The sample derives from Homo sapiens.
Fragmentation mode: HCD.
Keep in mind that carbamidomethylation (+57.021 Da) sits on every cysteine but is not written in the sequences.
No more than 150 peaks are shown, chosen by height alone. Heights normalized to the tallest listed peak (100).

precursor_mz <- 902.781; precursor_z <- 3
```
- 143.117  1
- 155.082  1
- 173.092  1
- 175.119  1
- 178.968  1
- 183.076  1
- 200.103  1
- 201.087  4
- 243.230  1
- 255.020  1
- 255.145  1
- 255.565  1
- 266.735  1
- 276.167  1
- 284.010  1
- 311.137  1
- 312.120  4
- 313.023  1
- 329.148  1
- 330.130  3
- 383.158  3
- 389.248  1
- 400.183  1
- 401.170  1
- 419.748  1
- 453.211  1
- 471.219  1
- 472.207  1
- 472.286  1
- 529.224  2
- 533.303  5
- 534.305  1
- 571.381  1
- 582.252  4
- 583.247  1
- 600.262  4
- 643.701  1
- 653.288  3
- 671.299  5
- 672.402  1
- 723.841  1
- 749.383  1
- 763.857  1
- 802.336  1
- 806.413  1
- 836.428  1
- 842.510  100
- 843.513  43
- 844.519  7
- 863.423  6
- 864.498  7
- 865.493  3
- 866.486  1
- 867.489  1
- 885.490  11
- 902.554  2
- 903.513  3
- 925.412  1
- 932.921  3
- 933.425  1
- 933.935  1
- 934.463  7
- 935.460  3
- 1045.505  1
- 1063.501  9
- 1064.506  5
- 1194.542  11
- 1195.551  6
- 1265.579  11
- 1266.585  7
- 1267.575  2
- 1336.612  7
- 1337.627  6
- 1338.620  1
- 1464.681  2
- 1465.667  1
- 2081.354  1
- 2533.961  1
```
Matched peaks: y1 +R at 175.119; y2 +T at 276.167; y3 +L at 389.248; y5 +GS at 533.303; y7 +SE at 749.383; y8 +N at 863.423; y9 +A at 934.463; y10 +E at 1063.501; y11 +M at 1194.542; y12 +A at 1265.579; y13 +A at 1336.612; y14 +Q at 1464.681; y18++ at 932.921; y14-H2O++ at 723.841; internal EAQ-H2O at 311.137; internal EAE-H2O at 312.120; internal EAQ at 329.148; internal EAE at 330.130; internal AEAQ at 400.183; internal EAEA at 401.170; y5 M+1 at 534.305; y18++ M+1 at 933.425; y18++ M+2 at 933.935; y9 M+1 at 935.460; y10 M+1 at 1064.506; y11 M+1 at 1195.551; y12 M+1 at 1266.585
Peptide: [+43.0058]-KKKEEREAEAQAAMEANSEGSLTR
Confidence: fairly confident
Alternative assignments: none in contention
Formula: C108H184N36O43S; Calculated mass: 2705.3039 Da; Intensity explained: 29%; Backbone bonds with an ion: 13 of 23; Protein: Complexin-1 (CPLX1, O14810); Position in protein: 73-96; Protein's organism: Homo sapiens; Neutral mass: 2705.321 Da; Order taken from the database: K1-R6, E7-A10, S18-E19, G20-S21